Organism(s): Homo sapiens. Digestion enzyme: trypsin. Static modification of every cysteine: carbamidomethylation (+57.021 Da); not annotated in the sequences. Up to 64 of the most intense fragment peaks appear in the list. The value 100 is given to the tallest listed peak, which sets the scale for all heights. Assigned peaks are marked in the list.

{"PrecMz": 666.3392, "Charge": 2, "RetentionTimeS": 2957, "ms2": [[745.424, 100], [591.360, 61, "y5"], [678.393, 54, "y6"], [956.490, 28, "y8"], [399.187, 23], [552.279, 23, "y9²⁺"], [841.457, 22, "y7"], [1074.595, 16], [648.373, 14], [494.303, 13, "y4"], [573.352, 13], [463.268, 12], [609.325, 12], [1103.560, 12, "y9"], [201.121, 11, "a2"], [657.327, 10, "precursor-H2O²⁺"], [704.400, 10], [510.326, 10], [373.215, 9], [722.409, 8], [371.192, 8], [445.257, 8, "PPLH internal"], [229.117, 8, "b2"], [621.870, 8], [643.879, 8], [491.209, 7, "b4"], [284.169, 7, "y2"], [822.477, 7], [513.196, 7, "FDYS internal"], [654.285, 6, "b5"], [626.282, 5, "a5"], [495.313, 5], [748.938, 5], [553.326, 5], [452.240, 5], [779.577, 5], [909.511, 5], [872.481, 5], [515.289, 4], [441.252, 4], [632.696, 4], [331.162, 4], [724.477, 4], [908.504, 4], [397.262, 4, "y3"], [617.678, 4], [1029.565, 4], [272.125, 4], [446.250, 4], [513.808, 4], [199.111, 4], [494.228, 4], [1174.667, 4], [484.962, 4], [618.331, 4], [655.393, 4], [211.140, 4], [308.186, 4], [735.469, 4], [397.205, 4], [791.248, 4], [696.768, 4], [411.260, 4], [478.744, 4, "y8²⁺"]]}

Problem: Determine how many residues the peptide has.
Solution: 11 amino acid residues.

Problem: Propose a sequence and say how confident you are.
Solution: DLFDYSPPLHK, 0.99